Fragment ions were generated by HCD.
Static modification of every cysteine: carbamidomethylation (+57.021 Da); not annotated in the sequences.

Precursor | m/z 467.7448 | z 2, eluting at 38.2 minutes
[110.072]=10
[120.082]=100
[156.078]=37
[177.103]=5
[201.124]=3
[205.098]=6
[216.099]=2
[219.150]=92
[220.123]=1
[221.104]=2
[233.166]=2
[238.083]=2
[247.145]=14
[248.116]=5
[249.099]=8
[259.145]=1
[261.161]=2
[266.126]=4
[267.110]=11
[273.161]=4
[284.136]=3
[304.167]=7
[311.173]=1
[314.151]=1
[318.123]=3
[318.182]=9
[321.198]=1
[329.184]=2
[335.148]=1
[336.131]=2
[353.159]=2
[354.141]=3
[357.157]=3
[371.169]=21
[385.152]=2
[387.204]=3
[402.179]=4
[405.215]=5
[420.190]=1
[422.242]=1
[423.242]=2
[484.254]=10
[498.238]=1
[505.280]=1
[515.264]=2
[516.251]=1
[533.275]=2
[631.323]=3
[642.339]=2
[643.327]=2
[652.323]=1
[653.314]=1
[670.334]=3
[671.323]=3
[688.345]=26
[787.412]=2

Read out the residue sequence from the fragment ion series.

Precursor at m/z 467.7448 and 2+, hence neutral mass 933.475 Da.

From the C-terminus, the y series, with water plus one proton (19.018) as its origin:
y1 156.078: +137.060 = H
y2 284.136: +128.058 = Q
y3 371.169: +87.033 = S
y4 484.254: +113.085 = L/I
y5 631.323: +147.069 = F
y6 688.345: +57.022 = G
y7 787.412: +99.067 = V
Last y ion to whole peptide (MH+): 147.07 = F

b ladder from the N-terminus, baseline proton = 1.007:
b2 247.145: +246.138 = tentatively F + V, order unknown
b3 304.167: +57.022 = G

Spectrum assigned to FVGFISQH (calc. 933.471 Da). These steps cannot tell L from I.

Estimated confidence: 0.99
What each peak is:
120.082 imm F
219.150 a2
156.078 y1
688.345 y6
371.169 y3
247.145 b2
267.110 y2-NH3
484.254 y4
110.072 imm H
318.182 int. GFI
304.167 b3
205.098 int. GF
405.215 int. GFIS
177.103 int. GF-CO
266.126 y2-H2O
670.334 y6-H2O
284.136 y2
671.323 y6-NH3
354.141 y3-NH3
201.124 int. IS
631.323 y5
353.159 y3-H2O
233.166 int. FI-CO
216.099 int. SQ
329.184 int. ISQ
787.412 y7
261.161 int. FI
311.173 int. ISQ-H2O